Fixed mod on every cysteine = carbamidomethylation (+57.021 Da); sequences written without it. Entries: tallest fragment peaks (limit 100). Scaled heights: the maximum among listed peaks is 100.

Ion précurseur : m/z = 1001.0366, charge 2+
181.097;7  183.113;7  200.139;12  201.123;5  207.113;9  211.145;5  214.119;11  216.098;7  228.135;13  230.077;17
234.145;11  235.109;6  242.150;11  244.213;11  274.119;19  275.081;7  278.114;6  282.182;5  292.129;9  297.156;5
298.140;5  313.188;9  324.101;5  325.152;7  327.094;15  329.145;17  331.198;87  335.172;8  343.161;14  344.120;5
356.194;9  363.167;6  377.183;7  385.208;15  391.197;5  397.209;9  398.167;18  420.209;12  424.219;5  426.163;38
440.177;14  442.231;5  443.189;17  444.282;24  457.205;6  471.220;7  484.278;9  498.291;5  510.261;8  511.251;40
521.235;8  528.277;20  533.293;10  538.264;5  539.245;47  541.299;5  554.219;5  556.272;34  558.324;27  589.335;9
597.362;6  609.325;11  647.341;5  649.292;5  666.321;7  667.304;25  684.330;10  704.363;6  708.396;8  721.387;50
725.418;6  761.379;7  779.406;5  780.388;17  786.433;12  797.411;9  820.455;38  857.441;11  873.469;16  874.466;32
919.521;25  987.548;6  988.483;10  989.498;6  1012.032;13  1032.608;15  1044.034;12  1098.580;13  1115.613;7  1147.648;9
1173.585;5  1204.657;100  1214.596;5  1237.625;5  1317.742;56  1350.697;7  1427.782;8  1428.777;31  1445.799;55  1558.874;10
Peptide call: GGVDNIQIGDIVVYNLPSK - 99%
PTMs: none; Formula: C89H145N23O29; Calculated monoisotopic mass: 2000.0579 Da; Error: +0.4 ppm; Explained intensity: 65%; Backbone bonds with an ion: 14 of 18; From protein: Signal peptidase complex catalytic subunit SEC11 (EHI_197020, C4LVB9); Neutral mass: 2000.059 Da
Ion assignments: 200.139 [internal-NI-CO] | 211.145 [internal-LP] | 214.119 [b3] | 228.135 [internal-NI] | 230.077 [internal-DN] | 234.145 [y2] | 242.150 [internal-IQ] | 278.114 [internal-YN] | 313.188 [y3-H2O] | 329.145 [b4] | 331.198 [y3] | 343.161 [internal-DNI] | 356.194 [internal-NIQ] | 377.183 [internal-VYN] | 385.208 [internal-GDIV] | 391.197 [internal-YNL] | 426.163 [b5-NH3] | 442.231 [internal-VDNI] | 443.189 [b5] | 444.282 [y4] | 471.220 [internal-DNIQ] | 528.277 [a6] | 538.264 [b6-H2O] | 539.245 [b6-NH3] | 541.299 [y5-NH3] | 556.272 [b6] | 558.324 [y5] | 666.321 [b7-H2O] | 667.304 [b7-NH3] | 684.330 [b7] | 704.363 [y6-NH3] | 721.387 [y6] | 779.406 [b8-H2O] | 780.388 [b8-NH3] | 797.411 [b8] | 820.455 [y7] | 919.521 [y8] | 1032.608 [y9] | 1204.657 [y11] | 1317.742 [y12] | 1427.782 [y13-H2O] | 1428.777 [y13-NH3] | 1445.799 [y13] | 1558.874 [y14]
Further peaks fit a co-eluting peptide: FSGAYCNLPLLEHM[Oxidation]TFIDSPGVLSGEK (3+, m/z 1000.15): 235.109 [b2] | 292.129 [b3] | 363.167 [b4] | 420.209 [y4] | 533.293 [y5] | 786.433 [y8] | 873.469 [y9]

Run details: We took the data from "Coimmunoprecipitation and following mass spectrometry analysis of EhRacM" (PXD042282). The material is from Entamoeba histolytica HM-1:IMSS. Recorded for this sample: strain: HM-1:IMSS; material: trophozoites; genotype: HA-EhRacM overexpression; treatment: DSP crosslinking; medium: BIS medium; extract: anti-HA co-immunoprecipitation eluate. Digestion: trypsin. Instrument = Orbitrap Fusion Lumos.